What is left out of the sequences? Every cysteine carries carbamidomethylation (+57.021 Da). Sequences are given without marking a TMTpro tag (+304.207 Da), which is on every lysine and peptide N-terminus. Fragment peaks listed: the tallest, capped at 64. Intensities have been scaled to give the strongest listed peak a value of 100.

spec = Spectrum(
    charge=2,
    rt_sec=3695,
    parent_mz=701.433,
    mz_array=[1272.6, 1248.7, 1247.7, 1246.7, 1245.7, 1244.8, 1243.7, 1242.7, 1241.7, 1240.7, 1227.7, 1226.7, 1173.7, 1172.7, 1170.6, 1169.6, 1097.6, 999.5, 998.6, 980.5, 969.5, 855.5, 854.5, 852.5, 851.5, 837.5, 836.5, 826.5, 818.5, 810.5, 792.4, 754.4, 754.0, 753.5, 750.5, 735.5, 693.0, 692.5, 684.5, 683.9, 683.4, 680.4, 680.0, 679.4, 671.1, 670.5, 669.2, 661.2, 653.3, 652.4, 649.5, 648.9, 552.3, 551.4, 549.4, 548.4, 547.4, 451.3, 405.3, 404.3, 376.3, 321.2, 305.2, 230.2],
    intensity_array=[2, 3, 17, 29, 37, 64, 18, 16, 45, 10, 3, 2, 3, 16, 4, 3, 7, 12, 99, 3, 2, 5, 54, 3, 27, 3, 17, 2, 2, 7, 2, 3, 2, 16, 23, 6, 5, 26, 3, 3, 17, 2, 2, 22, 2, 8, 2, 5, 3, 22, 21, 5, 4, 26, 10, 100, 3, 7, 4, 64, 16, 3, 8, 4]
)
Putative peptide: VFTTTPK
Match probability: 0.99
Modified residues: only the fixed ones; Calculated mass: 1400.8524 Da; Share of listed intensity explained: 59%; Bond coverage: 6 of 6; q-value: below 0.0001; From protein: Small ribosomal subunit protein uS12 (rpsL, A0A291QE12); Protein's organism: Streptomyces formicae; Observed mass: 1400.851 Da
Ions assigned: 376.3 a1 | 404.3 b1 | 405.3 b1 isotope | 451.3 y1 | 548.4 y2 | 549.4 y2 isotope | 551.4 b2 | 552.3 b2 isotope | 649.5 y3 | 652.4 b3 | 653.3 b3 isotope | 692.5 prec-H2O 2+ | 735.5 b4-H2O | 750.5 y4 | 753.5 b4 | 826.5 a5 | 836.5 b5-H2O | 837.5 b5-H2O isotope | 851.5 y5 | 852.5 y5 isotope | 854.5 b5 | 855.5 b5 isotope | 980.5 y6-H2O | 998.6 y6 | 999.5 y6 isotope

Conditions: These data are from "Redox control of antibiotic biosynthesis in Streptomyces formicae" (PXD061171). The sample was taken from Streptomyces formicae. Recorded for this sample: material: whole-cell biomass; medium: SFM agar; time: 5 days growth. The enzyme used for digestion was trypsin. Note that the data were acquired on Orbitrap Eclipse with CID fragmentation. Fragment tolerance: 0.5 m/z.